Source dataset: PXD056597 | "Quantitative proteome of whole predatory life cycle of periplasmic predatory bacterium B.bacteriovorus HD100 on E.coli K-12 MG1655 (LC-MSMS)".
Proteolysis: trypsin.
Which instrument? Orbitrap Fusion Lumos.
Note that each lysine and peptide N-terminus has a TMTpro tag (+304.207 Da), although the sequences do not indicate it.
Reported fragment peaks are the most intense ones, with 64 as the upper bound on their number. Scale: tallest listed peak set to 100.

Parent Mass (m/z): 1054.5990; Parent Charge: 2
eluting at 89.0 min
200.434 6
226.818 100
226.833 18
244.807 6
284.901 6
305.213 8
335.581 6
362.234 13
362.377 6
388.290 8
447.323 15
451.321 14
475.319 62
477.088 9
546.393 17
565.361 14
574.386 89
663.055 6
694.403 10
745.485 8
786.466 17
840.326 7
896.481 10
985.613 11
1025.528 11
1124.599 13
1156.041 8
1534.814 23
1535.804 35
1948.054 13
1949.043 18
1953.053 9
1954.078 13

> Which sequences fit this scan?
1. GLVPDVVVEAMENK: 0.99

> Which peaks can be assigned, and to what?
whole tag (305.213), b1 (362.234), a2 (447.323), y1 (451.321), b2 (475.319), a3 (546.393), y2 (565.361), b3 (574.386), y3 (694.403), b5 (786.466), y5 (896.481), y6 (1025.528), y7 (1124.599), y11 (1534.814), y11 M+1 (1535.804)

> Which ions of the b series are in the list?
b1, b2, b3 and b5.

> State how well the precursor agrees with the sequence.
m/z calculated: 1054.5995. Resulting error: -0.5 ppm.

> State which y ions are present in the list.
y1, y2, y3, y5, y6, y7 and y11.